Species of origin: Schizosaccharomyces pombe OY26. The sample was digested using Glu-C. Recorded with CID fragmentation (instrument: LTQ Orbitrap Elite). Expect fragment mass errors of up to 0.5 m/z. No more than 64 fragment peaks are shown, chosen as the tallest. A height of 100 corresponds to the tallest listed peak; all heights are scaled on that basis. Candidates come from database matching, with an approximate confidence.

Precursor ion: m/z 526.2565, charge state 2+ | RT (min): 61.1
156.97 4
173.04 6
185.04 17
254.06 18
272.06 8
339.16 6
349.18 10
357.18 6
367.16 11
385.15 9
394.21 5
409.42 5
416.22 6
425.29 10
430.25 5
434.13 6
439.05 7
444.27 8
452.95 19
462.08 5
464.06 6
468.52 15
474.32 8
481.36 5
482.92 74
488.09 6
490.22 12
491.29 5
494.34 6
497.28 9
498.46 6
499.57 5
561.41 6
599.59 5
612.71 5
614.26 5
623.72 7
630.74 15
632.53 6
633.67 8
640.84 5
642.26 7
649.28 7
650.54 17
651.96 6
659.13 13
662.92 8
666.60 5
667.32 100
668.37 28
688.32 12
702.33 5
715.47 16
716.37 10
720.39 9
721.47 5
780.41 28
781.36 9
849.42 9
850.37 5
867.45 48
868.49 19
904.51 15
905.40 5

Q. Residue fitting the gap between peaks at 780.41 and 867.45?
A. The separation is 87.04, consistent with serine (S) at residue mass 87.03.

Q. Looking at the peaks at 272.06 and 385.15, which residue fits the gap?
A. Difference 113.09, in line with leucine or isoleucine (L/I) (residue mass 113.08).

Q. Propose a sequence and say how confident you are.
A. SPSLFRSEE
Reliability: 99%

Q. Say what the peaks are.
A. y5 at 667.32, y8++ at 482.92, y7 at 867.45, y5 isotope at 668.37, y6 at 780.41, y7 isotope at 868.49, b8++ at 452.95, b3-H2O at 254.06, b2 at 185.04, b8 at 904.51, b6 at 688.32, b4-H2O at 367.16, y7-H2O++ at 425.29, y7-H2O at 849.42, b4 at 385.15, y6 isotope at 781.36, b3 at 272.06, y5-H2O at 649.28, a4 at 357.18, b8 isotope at 905.40

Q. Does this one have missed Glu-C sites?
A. 1, C-terminal to E8.

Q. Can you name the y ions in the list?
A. y5, y6, y7 and y8.

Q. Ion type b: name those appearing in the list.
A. b2, b3, b4, b6 and b8.

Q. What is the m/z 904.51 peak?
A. It is b8 at m/z 904.51: the first 8 residues (SPSLFRSE), charge 1+.